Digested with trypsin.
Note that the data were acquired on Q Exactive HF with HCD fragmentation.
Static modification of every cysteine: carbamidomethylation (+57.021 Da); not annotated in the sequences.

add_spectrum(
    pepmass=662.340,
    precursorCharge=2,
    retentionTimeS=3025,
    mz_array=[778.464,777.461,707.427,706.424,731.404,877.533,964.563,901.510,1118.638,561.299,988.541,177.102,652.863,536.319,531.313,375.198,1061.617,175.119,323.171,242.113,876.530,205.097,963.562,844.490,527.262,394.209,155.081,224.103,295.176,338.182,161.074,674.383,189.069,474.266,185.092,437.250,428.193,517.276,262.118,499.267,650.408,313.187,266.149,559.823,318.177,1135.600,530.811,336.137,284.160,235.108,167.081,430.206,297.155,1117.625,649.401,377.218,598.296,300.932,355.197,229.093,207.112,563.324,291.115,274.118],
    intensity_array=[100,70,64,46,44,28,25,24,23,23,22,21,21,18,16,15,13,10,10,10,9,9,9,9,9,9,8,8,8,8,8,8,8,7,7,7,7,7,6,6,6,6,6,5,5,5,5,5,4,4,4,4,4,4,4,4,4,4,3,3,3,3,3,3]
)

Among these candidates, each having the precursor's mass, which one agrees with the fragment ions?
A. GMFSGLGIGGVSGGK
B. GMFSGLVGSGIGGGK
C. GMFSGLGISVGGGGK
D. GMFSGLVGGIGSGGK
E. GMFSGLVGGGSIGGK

C

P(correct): 0.99
Fragment assignments:
a(2): 161.074
b(2): 189.069
internal GGGG: 229.093
y(4): 318.177
b(3): 336.137
y(5): 375.198
y(6): 474.266
y(7): 561.299
y(8): 674.383
y(9): 731.404
y(10): 844.490
y(11): 901.510
y(12): 988.541
y(13): 1135.600
Further peaks fit a co-eluting peptide: GFGPSVAGIVVYR, 2+, precursor 661.37. Ions: y(1) 175.119, b(2) 205.097, b(3) 262.118, y(2) 338.182, y(3) 437.250, y(4) 536.319, y(5) 649.401, y(6) 706.424, y(7) 777.461, y(8) 876.530, y(9) 963.562